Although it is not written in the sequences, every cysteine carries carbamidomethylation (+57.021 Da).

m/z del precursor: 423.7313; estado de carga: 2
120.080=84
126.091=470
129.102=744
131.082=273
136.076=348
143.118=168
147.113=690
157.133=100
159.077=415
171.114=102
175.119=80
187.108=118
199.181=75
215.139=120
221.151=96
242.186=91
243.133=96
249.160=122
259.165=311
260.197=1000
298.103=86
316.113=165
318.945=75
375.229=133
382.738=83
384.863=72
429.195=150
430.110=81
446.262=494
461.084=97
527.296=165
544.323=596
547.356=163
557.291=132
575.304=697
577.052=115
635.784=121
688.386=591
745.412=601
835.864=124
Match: TGLEADIK [99%]
Mods: none
Chemical formula: C36H63N9O14
Error: -1.7 ppm
Share of listed intensity explained: 64%
Bond coverage: 7 of 7
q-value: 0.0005
Taxon: Plasmodium falciparum
Fragment ions:
129.102 → y1-H2O
131.082 → a2
143.118 → int. GL-CO
147.113 → y1
159.077 → b2
171.114 → int. GL
215.139 → int. LE-CO
242.186 → y2-H2O
243.133 → int. LE
260.197 → y2
298.103 → int. EAD-H2O
316.113 → int. EAD
375.229 → y3
446.262 → y4
557.291 → y5-H2O
575.304 → y5
688.386 → y6
745.412 → y7

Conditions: The sample was sourced from Plasmodium falciparum 3D7. Recorded for this sample: strain: 3D7; material: schizont-stage parasites (saponin-lysed infected erythrocytes); treatment: vehicle (DMSO); time: 11 hours labelling, 34 to 45 hours post-invasion; medium: RPMI 1640 with Albumax II; extract: YnMyr-labelled proteins, neutravidin enriched. Enzyme used for proteolysis: trypsin. The measurements were made on Q Exactive.